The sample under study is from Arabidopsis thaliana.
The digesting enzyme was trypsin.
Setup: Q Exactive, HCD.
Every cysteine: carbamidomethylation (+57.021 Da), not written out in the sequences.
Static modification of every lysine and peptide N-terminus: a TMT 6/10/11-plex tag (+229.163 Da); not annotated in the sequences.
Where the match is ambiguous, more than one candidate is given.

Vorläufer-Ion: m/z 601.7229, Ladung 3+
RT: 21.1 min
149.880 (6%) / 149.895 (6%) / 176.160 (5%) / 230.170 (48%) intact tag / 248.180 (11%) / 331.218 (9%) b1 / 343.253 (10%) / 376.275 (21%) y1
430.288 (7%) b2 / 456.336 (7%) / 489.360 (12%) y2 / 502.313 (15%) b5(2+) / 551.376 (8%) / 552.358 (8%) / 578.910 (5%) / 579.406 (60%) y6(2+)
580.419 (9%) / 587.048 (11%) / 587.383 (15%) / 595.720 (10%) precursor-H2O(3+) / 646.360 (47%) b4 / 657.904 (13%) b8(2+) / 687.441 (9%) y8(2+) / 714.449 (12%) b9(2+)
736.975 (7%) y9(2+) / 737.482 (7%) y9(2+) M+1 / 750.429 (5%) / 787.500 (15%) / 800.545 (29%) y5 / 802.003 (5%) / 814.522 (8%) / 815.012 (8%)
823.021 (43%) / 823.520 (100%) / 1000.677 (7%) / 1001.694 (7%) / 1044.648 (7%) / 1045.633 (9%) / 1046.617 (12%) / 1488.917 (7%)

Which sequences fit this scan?
TVTDKPTLIK
Posterior probability: 0.99

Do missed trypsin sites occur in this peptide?
The peptide contains none.

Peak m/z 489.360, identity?
The ion observed at m/z 489.360 is y2. It represents the last 2 residues (IK), charge 1+.